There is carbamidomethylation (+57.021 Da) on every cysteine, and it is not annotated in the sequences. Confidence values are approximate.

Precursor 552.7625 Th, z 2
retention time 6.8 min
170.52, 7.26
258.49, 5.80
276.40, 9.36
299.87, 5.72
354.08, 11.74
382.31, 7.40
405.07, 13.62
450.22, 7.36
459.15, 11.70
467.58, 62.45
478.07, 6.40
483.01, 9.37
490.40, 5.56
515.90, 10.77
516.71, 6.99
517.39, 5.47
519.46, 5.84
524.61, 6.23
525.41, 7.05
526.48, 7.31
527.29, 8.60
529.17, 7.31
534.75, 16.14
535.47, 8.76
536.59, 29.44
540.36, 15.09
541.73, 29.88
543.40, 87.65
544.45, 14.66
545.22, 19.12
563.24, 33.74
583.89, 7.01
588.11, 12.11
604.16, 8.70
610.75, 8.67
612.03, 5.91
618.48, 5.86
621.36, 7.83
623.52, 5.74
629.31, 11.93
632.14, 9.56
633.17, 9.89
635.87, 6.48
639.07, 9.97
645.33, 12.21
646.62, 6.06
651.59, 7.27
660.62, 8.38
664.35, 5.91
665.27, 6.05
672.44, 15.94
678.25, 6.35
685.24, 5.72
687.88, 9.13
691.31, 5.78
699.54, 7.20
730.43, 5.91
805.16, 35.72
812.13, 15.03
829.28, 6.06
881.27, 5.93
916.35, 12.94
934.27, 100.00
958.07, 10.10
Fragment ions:
| m/z | ion |
|---|---|
| 405.07 | y3 +EEK |
| 563.24 | y5 +SA |
| 691.31 | y6 +Q |
| 805.16 | y7 +N |
| 934.27 | y8 +E |
| 467.58 | y8(2+) |
| 299.87 | b3 +AVE |
| 629.31 | b6 +NQS |
| 829.28 | b8 +AE |
| 545.22 | y5-H2O |
| 916.35 | y8-H2O |
| 612.03 | b6-NH3 |
| 812.13 | b8-NH3 |
| 543.40 | precursor-H2O(2+) |
Peptide call: AVENQSAEEK
How sure: 99%
Mods: none
Precursor mass error: +0.9 ppm
Intensity explained: 47%
Backbone bonds with an ion: 7 of 9
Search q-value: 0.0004
Protein: Valine--tRNA ligase (valS, A0A2T5IR62)
Taxon: Trichococcus patagoniensis
Measured neutral mass: 1103.510 Da

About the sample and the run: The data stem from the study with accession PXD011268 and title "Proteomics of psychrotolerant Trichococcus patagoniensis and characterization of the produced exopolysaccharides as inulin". organism=Trichococcus patagoniensis. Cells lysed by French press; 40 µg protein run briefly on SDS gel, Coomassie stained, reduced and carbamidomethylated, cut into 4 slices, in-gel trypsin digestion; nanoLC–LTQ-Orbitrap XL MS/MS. Cleaved with trypsin. The spectra were recorded with CID fragmentation. Expect fragment mass errors of up to 0.5 m/z.